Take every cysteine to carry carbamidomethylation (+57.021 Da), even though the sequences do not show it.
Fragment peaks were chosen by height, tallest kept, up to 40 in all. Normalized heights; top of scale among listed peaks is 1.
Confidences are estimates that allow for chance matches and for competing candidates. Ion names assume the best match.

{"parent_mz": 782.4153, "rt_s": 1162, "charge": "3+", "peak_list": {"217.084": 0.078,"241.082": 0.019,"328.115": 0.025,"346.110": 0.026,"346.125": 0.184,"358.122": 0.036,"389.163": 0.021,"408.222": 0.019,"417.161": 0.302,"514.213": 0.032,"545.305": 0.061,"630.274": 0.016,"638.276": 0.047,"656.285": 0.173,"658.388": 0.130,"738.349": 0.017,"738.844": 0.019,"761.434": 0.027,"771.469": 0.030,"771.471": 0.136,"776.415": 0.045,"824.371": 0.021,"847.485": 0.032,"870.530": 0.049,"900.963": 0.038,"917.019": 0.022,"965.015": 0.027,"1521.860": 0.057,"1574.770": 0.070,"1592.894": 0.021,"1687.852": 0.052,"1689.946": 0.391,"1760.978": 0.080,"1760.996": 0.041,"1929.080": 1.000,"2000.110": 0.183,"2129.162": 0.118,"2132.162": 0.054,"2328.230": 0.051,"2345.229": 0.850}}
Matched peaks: 545.305 = y_4 | 658.388 = y_5 | 771.471 = y_6 | 870.530 = y_7 | 1521.860 = y_13 | 761.434 = y_13^2+ | 1592.894 = y_14 | 1689.946 = y_15 | 1760.996 = y_16 | 1929.080 = y_18 | 2000.110 = y_19 | 2129.162 = y_20 | 217.084 = b_2 | 346.125 = b_3 | 417.161 = b_4 | 514.213 = b_5 | 656.285 = b_7 | 824.371 = b_9 | 738.349 = b_15^2+ | 1574.770 = b_16 | 1687.852 = b_17 | 900.963 = b_18^2+ | 328.115 = b_3-H2O | 638.276 = b_7-H2O | 389.163 = a_4 | 776.415 = precursor-H2O^3+ | 2345.229 = precursor | 408.222 = internal-PAAPA
Putative IDs:
  SEEAPAAPAPKPDDVVLLEQIR - almost certain, 99%
PTMs: none
Organism: Akkermansia muciniphila
Neutral mass: 2344.224 Da

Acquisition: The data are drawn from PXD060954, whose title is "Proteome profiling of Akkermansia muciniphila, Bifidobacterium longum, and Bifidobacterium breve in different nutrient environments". The sample under study is from Akkermansia muciniphila ATCC BAA-835. Proteins were subjected to digestion with trypsin. MS instrument: timsTOF Pro.